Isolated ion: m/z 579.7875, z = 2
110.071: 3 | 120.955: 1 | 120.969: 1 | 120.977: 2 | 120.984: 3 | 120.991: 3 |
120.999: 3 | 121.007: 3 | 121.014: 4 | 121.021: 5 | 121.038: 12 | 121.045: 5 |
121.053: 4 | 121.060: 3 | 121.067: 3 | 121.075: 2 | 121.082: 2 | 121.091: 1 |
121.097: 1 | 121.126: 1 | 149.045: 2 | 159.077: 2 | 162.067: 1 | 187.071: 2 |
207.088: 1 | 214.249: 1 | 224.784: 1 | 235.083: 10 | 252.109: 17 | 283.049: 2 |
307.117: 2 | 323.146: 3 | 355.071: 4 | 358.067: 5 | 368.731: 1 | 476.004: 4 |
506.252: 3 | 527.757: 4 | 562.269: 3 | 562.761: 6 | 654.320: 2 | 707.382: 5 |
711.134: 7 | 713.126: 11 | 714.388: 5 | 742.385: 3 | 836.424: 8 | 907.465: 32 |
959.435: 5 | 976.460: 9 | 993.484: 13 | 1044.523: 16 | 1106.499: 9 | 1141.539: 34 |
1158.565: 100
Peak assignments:
110.07,H immonium
235.08,b2-NH3+
252.11,b2+
323.15,b3+
707.38,y5+
836.42,y6+
907.47,y7+
976.46,b8-NH3+
993.48,b8+
1044.52,y8+
1158.57,prec+
Likeliest peptide: NHAEERQKF - 99%
Modified residues: none; Monoisotopic mass: 1157.5578 Da; Error: +2.3 ppm; Bond coverage: 5 of 8; Source protein: F-box/LRR-repeat protein 5 (FBXL5, Q9UKA1); Position in protein: 175-183; Organism: Homo sapiens; Measured neutral mass: 1157.560 Da

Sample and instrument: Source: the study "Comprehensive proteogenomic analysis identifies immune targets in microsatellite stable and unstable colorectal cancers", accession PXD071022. Organism(s): Homo sapiens. The sample: material: primary tumor tissue (colon); clinical group: colorectal adenocarcinoma; extract: HLA class I peptides (W6/32 immunoprecipitation). The peptides were measured without protease digestion. Source instrument: Orbitrap Ascend.